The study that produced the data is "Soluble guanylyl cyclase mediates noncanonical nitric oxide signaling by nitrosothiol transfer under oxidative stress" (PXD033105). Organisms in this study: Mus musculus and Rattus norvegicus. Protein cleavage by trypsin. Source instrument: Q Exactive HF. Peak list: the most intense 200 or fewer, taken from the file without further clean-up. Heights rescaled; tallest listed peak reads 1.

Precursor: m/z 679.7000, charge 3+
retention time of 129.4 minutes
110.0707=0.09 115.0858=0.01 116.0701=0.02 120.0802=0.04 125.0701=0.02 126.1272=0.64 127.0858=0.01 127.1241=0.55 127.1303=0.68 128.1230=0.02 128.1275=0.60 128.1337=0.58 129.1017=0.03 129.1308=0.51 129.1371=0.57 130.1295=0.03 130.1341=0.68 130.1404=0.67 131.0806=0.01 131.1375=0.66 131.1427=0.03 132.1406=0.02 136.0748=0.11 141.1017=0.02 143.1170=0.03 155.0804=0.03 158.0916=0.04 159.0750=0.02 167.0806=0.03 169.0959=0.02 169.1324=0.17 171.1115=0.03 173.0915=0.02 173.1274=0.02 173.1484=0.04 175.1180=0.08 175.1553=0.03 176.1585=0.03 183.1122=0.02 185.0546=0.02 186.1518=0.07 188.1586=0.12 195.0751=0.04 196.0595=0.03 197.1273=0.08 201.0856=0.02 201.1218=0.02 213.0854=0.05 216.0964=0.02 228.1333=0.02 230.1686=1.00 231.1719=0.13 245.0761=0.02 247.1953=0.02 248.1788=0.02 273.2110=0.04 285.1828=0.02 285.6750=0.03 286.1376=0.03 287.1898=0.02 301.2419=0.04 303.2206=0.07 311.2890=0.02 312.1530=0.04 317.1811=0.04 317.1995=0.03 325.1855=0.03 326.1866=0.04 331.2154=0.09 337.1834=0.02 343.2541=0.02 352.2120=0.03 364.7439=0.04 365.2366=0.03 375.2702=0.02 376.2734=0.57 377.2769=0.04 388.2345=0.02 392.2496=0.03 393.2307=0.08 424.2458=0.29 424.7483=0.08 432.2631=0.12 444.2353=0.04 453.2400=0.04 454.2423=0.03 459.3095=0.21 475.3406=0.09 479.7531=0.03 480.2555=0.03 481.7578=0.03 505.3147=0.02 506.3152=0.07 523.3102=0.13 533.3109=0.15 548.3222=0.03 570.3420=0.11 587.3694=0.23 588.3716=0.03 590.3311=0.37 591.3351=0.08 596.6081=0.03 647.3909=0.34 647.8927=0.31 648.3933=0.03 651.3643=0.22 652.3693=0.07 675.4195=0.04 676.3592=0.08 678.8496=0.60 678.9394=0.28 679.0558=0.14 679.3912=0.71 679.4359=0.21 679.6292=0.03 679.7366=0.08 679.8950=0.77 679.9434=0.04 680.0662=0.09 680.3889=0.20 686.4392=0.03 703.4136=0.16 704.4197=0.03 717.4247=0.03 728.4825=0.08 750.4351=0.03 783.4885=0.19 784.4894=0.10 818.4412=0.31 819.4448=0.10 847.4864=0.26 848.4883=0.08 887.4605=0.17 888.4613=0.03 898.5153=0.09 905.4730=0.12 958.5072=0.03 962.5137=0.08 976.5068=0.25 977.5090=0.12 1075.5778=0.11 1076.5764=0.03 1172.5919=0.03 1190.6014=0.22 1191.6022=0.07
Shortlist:
  (tmt)-TTTGLDSAVDPVQM(ox)K(tmt), high, 99%
Modifications: a TMT 6/10/11-plex tag on the N-terminus, oxidation on M14 and a TMT 6/10/11-plex tag on K15; Error: -4.1 ppm; Explained intensity: 69%; Bond coverage: 14 of 14; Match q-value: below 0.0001
Peak annotations:
y_1: 376.2734
y_2: 523.3102
y_3: 651.3643
y_3^2+: 326.1866
y_4: 750.4351
y_5: 847.4864
y_5^2+: 424.2458
y_6: 962.5137
y_6^2+: 481.7578
b_1: 331.2154
b_2: 432.2631
b_3: 533.3109
b_4: 590.3311
b_5: 703.4136
b_6: 818.4412
b_7: 905.4730
b_8: 976.5068
b_9: 1075.5778
b_10: 1190.6014
y_2-64: 459.3095
y_3-64: 587.3694
y_4-64: 686.4392
y_5-64: 783.4885
y_5-64^2+: 392.2496
y_6-64: 898.5153
b_7-18: 887.4605
b_8-18: 958.5072
b_10-18: 1172.5919
a_1: 303.2206
a_3: 505.3147
a_5: 675.4195
internal-TG-28: 131.0806
internal-GL-28: 143.1170
internal-TG: 159.0750
internal-PV-28: 169.1324
internal-GL: 171.1115
internal-PV: 197.1273
internal-DP: 213.0854
internal-VQ: 228.1333
internal-GLD: 286.1376
internal-VDP: 312.1530
internal-PVQ: 325.1855
whole tag: 230.1686
reporter ion: 126.1272
reporter ion: 127.1241
reporter ion: 127.1303
reporter ion: 128.1230
reporter ion: 128.1275
reporter ion: 128.1337
reporter ion: 129.1308
reporter ion: 129.1371
reporter ion: 130.1295
reporter ion: 130.1341
reporter ion: 130.1404
reporter ion: 131.1375
reporter ion: 131.1427
reporter ion isotope: 132.1406
whole tag isotope: 231.1719
y_1 isotope: 377.2769
y_5^2+ isotope: 424.7483
y_3-64 isotope: 588.3716
b_4 isotope: 591.3351
y_3 isotope: 652.3693
b_5 isotope: 704.4197
y_5-64 isotope: 784.4894
b_6 isotope: 819.4448
y_5 isotope: 848.4883
b_7-18 isotope: 888.4613
b_8 isotope: 977.5090
b_9 isotope: 1076.5764
b_10 isotope: 1191.6022